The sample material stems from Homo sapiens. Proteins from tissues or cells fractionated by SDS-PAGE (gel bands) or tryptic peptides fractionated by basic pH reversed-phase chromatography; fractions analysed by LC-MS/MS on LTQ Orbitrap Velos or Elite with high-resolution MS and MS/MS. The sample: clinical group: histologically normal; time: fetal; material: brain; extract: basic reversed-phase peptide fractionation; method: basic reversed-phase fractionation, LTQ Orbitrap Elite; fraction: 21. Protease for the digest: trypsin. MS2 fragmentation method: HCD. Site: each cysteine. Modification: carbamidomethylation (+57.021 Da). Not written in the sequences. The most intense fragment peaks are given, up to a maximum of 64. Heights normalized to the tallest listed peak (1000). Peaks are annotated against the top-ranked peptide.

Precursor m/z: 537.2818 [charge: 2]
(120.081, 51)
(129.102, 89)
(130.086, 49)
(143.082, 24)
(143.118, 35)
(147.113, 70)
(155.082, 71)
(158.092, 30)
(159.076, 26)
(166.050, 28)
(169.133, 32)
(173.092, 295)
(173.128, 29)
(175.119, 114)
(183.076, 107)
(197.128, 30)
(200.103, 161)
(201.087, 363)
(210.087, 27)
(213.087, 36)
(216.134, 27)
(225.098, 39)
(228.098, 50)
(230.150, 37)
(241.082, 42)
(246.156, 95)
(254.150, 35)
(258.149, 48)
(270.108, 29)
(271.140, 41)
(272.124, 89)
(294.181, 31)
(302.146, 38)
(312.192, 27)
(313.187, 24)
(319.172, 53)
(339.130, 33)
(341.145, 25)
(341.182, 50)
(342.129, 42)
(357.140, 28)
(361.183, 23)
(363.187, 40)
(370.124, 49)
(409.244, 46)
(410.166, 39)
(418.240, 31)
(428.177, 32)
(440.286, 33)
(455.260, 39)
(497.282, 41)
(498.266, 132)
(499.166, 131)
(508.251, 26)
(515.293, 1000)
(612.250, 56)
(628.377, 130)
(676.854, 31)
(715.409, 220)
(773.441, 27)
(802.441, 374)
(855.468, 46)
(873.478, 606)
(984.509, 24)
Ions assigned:
m/z 175.119: y1
m/z 319.172: y3
m/z 418.240: y4
m/z 515.293: y5
m/z 258.149: y5++
m/z 628.377: y6
m/z 715.409: y7
m/z 802.441: y8
m/z 873.478: y9
m/z 201.087: b2
m/z 272.124: b3
m/z 158.092: y1-NH3
m/z 302.146: y3-NH3
m/z 497.282: y5-H2O
m/z 498.266: y5-NH3
m/z 855.468: y9-H2O
m/z 984.509: y10-H2O
m/z 183.076: b2-H2O
m/z 341.145: b4-H2O
m/z 342.129: b4-NH3
m/z 428.177: b5-H2O
m/z 173.092: a2
m/z 159.076: AS internal
m/z 169.133: PV-CO internal
m/z 197.128: PV internal
m/z 254.150: PVG internal
m/z 341.182: PVGS internal
Peptide call: AQ[+0.9840]ASSIPVGSR, probability 0.99
Elemental formula: C44H76N14O17
Precursor mass error: -2.1 ppm
Backbone bonds with an ion: 8 of 10
Source protein: Tubulin-folding cofactor B (TBCB, Q99426)
Location: 154-164
Residues whose order the peaks leave open: A1-Q2, G9-S10